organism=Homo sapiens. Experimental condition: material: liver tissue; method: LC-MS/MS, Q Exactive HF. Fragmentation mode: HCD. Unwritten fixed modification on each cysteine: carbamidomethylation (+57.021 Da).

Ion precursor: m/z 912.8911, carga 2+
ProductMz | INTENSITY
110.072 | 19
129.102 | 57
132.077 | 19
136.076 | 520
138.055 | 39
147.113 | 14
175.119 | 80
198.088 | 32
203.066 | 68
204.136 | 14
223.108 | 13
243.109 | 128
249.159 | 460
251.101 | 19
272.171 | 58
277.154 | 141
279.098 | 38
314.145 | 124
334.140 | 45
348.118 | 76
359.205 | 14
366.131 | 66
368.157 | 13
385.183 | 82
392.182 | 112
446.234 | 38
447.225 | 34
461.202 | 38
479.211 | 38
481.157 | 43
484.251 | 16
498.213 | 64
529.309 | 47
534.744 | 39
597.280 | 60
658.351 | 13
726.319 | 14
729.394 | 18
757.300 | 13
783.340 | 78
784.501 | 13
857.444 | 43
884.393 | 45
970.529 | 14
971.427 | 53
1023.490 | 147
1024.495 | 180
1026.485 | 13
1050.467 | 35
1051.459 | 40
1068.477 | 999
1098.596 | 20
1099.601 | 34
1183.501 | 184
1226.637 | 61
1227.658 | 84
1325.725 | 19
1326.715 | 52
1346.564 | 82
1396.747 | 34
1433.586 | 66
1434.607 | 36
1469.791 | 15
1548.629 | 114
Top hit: YIDSYDPSTGEVYCR
Match probability: 99%
Mass error: +0.2 ppm; Matched intensity: 69%; Bond coverage: 12 of 14; Protein: 2-aminomuconic semialdehyde dehydrogenase (ALDH8A1, Q9H2A2); Protein's organism: Homo sapiens; Precursor neutral mass: 1823.768 Da; Order not fixed by the main ion series: Y1-I2, Y13-C14
Peaks accounted for: 136.08 = imm Y, 175.12 = y1, 203.07 = internal DS, 223.11 = internal SY-CO, 249.16 = a2, 251.10 = internal SY, 277.15 = b2, 279.10 = internal YD, 348.12 = internal DSY-H2O, 366.13 = internal DSY, 392.18 = b3, 461.20 = b4-H2O, 479.21 = b4, 481.16 = internal DSYD, 498.21 = y3, 534.74 = y9++, 597.28 = y4, 726.32 = y5, 757.30 = b6, 783.34 = y6, 884.39 = y7, 971.43 = y8, 1050.47 = y9-H2O, 1051.46 = y9-NH3, 1068.48 = y9, 1183.50 = y10, 1346.56 = y11, 1433.59 = y12, 1548.63 = y13